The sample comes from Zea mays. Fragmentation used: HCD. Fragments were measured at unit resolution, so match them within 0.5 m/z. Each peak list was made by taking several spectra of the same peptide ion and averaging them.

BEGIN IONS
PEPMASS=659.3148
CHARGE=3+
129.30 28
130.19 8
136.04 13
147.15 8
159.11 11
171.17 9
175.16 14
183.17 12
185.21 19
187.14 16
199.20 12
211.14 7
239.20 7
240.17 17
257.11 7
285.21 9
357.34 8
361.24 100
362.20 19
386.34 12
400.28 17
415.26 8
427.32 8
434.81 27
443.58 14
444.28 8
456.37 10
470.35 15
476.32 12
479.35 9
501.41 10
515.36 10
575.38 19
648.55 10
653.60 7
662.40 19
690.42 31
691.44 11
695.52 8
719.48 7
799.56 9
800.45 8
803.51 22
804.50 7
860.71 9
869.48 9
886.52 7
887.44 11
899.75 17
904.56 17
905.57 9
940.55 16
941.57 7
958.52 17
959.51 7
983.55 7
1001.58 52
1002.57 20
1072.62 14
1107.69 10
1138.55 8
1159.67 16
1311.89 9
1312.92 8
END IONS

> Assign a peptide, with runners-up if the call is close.
QQFEFHSAPTLDVDWR
Posterior probability: 99%

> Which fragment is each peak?
175.16 y_1, 361.24 y_2, 476.32 y_3, 575.38 y_4, 690.42 y_5, 803.51 y_6, 904.56 y_7, 1001.58 y_8, 501.41 y_8(2+), 1159.67 y_10, 860.71 y_14(2+), 257.11 b_2, 129.30 b_2(2+), 983.55 y_8-H2O, 239.20 b_2-H2O, 240.17 b_2-NH3, 386.34 b_3-H2O, 515.36 b_4-H2O, 662.40 b_5-H2O, 958.52 b_8-NH3, 479.35 b_8-H2O(2+), 799.56 b_14-H2O(2+) or b_6-H2O, 887.44 b_7-NH3 or y_7-NH3, 1072.62 y_9 or b_9, 653.60 parent-H2O(3+), 159.11 immonium W, 362.20 y_2+i, 691.44 y_5+i, 804.50 y_6+i, 905.57 y_7+i, 959.51 b_8-NH3+i, 1002.57 y_8+i

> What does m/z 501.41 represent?
At m/z 501.41: y_8(2+), corresponding to the last 8 residues (PTLDVDWR), charge 2+.

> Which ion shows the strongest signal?
m/z 361.24 = y_2; the last 2 residues (WR), charge 1+.

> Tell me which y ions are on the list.
y1, y2, y3, y4, y5, y6, y7, y8, y10 and y14.